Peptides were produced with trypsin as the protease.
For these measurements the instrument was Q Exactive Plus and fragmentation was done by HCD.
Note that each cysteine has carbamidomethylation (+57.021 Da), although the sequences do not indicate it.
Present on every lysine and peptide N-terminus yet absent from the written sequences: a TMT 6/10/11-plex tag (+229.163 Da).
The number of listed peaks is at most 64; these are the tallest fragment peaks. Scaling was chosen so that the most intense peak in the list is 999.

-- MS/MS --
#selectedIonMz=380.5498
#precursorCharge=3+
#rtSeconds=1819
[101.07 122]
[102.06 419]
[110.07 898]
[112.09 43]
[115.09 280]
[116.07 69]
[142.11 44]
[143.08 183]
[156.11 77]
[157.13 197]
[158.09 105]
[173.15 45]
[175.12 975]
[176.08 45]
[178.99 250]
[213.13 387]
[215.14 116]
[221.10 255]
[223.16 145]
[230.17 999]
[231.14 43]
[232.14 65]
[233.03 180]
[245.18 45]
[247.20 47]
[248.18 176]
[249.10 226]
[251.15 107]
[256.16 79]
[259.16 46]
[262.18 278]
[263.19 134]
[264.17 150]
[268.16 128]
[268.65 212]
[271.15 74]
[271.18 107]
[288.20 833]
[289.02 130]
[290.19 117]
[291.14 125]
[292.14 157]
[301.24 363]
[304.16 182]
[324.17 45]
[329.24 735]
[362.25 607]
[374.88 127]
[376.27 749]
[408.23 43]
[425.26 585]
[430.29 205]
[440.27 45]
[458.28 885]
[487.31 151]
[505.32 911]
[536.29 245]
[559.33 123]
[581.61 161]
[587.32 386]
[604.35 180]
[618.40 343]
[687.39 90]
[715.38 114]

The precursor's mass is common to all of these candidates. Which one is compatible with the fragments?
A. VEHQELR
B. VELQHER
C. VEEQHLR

It is C, VEEQHLR. Matched b and y ions stand at 4 for A, 4 for B and 8 for C.

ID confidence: almost certain
Marked peaks: 101.07: imm Q; 102.06: imm E; 110.07: imm H; 112.09: imm R-NH3; 158.09: y1-NH3; 175.12: y1; 213.13: y3 2+; 223.16: HL-CO internal; 230.17: intact tag; 251.15: HL internal; 268.65: y4-NH3 2+; 271.18: y2-NH3; 288.20: y2; 301.24: a1; 329.24: b1; 374.88: precursor-NH3 3+; 408.23: y3-NH3; 425.26: y3; 430.29: a2; 440.27: b2-H2O; 458.28: b2; 536.29: y4-NH3; 559.33: a3; 587.32: b3; 687.39: a4; 715.38: b4